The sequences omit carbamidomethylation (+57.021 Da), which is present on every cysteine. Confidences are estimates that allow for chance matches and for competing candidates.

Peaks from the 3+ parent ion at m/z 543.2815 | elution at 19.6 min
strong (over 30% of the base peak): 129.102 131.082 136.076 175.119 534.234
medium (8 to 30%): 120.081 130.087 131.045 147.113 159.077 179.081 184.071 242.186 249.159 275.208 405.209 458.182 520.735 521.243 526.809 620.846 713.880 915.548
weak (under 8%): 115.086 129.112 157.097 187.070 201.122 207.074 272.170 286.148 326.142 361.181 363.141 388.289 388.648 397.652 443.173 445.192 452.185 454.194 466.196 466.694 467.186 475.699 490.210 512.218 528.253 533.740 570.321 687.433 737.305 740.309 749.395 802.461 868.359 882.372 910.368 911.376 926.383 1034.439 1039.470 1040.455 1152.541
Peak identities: [(129.102, "y1-H2O"), (713.880, "y13²⁺"), (147.113, "y1"), (275.208, "y2"), (130.087, "y1-NH3"), (184.071, "b2-H2O"), (131.045, "b1"), (915.548, "y8"), (526.809, "y9²⁺"), (620.846, "y11²⁺"), (802.461, "y7"), (749.395, "y14²⁺"), (570.321, "y10²⁺"), (687.433, "y6"), (388.289, "y3")]
Candidate peptides: {"[Carbamyl]-SAGETSHLDGEILKK": "99%"}
PTMs: carbamylation on the N-terminus | Chemical formula: C68H114N20O26 | Monoisotopic mass: 1626.8213 Da | Matched intensity: 36% | Bonds covered: 11 of 14 | From protein: Collagen alpha-6(VI) chain (COL6A6, A6NMZ7) | Protein positions: 2089-2103 | Taxon: Homo sapiens | Measured neutral mass: 1626.823 Da | Order taken from the database: G3-E4, G10-I12

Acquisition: Sample source (organism): Homo sapiens. Sample details: material: lung tissue; clinical group: lung squamous cell carcinoma tumor; method: label-free LC-MS/MS, Q Exactive, basic reversed-phase fractionation; fraction: bRPLC fraction 04. Fragmentation | HCD.